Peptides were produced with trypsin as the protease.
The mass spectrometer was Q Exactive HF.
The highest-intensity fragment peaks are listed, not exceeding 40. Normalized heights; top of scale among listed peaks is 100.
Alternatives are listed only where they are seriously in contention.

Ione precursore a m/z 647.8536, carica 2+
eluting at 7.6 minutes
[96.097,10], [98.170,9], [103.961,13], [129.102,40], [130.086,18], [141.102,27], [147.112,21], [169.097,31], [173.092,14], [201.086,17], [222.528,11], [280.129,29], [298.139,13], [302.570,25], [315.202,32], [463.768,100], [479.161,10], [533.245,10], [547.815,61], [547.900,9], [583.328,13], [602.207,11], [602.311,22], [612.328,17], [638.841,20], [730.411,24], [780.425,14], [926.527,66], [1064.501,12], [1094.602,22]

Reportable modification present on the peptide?
No, nothing to report.

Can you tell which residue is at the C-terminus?
That is lysine (K).

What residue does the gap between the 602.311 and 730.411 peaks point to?
Gap 128.100: lysine (K), residue mass 128.095.

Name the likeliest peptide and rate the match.
EAPAPVKESAPAK, 0.99

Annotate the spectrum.
147.11  y1
315.20  y3
602.31  y6
730.41  y7
926.53  y9
463.77  y9^2+
547.82  y11^2+
583.33  y12^2+
201.09  b2
298.14  b3
129.10  y1-H2O
130.09  y1-NH3
280.13  b3-H2O
173.09  a2
638.84  p-H2O^2+
141.10  int(AP-CO)
169.10  int(AP)